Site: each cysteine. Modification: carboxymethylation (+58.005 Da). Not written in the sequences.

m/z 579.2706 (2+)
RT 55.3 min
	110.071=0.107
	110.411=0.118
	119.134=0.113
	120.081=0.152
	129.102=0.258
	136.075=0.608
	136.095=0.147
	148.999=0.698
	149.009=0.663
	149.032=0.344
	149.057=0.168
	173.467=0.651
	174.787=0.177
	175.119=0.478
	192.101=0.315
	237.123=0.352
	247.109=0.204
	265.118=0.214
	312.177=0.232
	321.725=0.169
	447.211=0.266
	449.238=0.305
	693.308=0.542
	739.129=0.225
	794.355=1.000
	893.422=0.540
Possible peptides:
* YTVTDEHHR, probability 0.99
Formula: C49H72N16O17; Share of listed intensity explained: 54%; Observed mass: 1156.527 Da; Residues whose order the peaks leave open: Y1-T2, D5-E6
Explained peaks:
	110.071=0.107 Imm-H
	110.411=0.118 unknown
	119.134=0.113 unknown
	120.081=0.152 unknown
	129.102=0.258 unknown
	136.075=0.608 Imm-Y
	136.095=0.147 unknown
	148.999=0.698 unknown
	149.009=0.663 unknown
	149.032=0.344 unknown
	149.057=0.168 unknown
	173.467=0.651 unknown
	174.787=0.177 unknown
	175.119=0.478 y1
	192.101=0.315 unknown
	237.123=0.352 a2
	247.109=0.204 b2-H2O
	265.118=0.214 b2
	312.177=0.232 y2
	321.725=0.169 unknown
	447.211=0.266 y7(2+)
	449.238=0.305 y3
	693.308=0.542 y5
	739.129=0.225 unknown
	794.355=1.000 y6
	893.422=0.540 y7

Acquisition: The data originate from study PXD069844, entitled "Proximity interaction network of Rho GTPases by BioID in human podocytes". This one is from Homo sapiens. Sample conditions: material: immortalized podocytes, streptavidin pulldown. The digesting enzyme was trypsin. Instrument = Orbitrap Fusion.